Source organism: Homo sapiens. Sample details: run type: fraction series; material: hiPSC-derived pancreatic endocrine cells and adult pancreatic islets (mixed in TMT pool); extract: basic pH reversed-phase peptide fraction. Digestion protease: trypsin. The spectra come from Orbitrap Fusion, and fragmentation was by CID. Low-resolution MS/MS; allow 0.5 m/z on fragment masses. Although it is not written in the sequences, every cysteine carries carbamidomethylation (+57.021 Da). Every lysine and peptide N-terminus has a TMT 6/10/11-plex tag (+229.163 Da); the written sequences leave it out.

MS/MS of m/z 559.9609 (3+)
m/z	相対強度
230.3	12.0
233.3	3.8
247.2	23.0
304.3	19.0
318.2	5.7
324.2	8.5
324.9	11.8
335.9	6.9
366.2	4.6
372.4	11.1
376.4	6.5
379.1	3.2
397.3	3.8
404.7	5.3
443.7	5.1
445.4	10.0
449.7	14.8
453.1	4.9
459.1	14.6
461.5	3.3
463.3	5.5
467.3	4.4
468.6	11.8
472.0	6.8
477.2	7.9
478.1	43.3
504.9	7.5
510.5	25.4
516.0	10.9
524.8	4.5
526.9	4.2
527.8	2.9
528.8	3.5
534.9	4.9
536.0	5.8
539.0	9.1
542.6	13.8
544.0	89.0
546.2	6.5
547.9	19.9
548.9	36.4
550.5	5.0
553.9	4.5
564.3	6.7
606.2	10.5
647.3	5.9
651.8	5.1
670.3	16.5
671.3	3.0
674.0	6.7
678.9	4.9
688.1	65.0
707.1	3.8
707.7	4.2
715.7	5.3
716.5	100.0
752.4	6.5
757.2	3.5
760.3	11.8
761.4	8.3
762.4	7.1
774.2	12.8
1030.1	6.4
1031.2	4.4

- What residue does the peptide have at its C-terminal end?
  Methionine, symbol M.

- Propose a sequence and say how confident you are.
  THSDSKPYGPM (99%)

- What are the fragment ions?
  * 247.2 = y2
* 304.3 = y3
* 467.3 = y4
* 564.3 = y5
* 461.5 = y6²⁺
* 606.2 = y9²⁺
* 468.6 = b2
* 670.3 = b4
* 372.4 = b6³⁺
* 688.1 = b8²⁺
* 459.1 = b8³⁺
* 716.5 = b9²⁺
* 478.1 = b9³⁺
* 510.5 = b10³⁺
* 548.9 = b6-H2O²⁺
* 671.3 = b4+i

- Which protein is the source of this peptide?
  Neutral alpha-glucosidase AB (GANAB, Q14697), residues 232 to 242.

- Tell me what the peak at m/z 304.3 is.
  mz=304.3; ion=y3; description=the last 3 residues (GPM), charge 1+

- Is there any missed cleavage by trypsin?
  None were missed.